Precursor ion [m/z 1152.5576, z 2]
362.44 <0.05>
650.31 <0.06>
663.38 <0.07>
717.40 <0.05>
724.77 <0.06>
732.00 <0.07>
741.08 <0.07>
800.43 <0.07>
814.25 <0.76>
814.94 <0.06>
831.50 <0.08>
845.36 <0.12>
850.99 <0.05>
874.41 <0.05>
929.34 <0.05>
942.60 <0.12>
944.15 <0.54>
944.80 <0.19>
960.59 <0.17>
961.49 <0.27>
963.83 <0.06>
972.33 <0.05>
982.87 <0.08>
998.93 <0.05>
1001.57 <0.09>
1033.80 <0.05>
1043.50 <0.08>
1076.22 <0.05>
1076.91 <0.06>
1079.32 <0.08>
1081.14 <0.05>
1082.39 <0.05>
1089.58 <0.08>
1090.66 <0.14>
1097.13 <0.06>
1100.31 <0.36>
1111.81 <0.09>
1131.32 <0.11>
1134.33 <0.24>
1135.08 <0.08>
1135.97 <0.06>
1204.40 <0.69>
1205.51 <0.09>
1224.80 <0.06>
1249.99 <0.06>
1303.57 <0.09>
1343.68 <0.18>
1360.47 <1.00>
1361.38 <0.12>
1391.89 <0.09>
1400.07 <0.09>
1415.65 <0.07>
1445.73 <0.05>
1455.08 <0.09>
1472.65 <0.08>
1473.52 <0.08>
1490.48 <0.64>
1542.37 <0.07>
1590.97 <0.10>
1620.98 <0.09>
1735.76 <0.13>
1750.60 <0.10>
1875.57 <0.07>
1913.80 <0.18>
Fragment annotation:
1360.47: y11
814.25: y6
1204.40: y9
1490.48: b14
1100.31: b11
961.49: y7
1913.80: b17
1343.68: b13
1090.66: y8
1735.76: y14
1361.38: y11 iso1
1750.60: b16
1303.57: y10
1205.51: y9 iso1
1001.57: b10
1472.65: b14-18
831.50: b8
717.40: y5
Likeliest peptide: AVIDAVDFIGVNEFPYYEDK
Confidence: 99%
Also possible: none
Modifications: none | Molecular formula: C108H154N22O34 | Theoretical neutral mass: 2303.0998 Da | Share of listed intensity explained: 55% | Neutral mass: 2303.101 Da | Order not fixed by the main ion series: A1-V6, D7-F8, E18-K20

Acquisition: The specimen is from Verticillium longisporum. Recorded for this sample: strain: Vl43; material: culture supernatant (exoproteome); medium: simulated xylem medium; time: 4 days in test medium after 4 days pre-culture. For digestion, trypsin was used. Instrument = LTQ Orbitrap Velos; fragmentation = CID. Fragment tolerance: 0.5 m/z.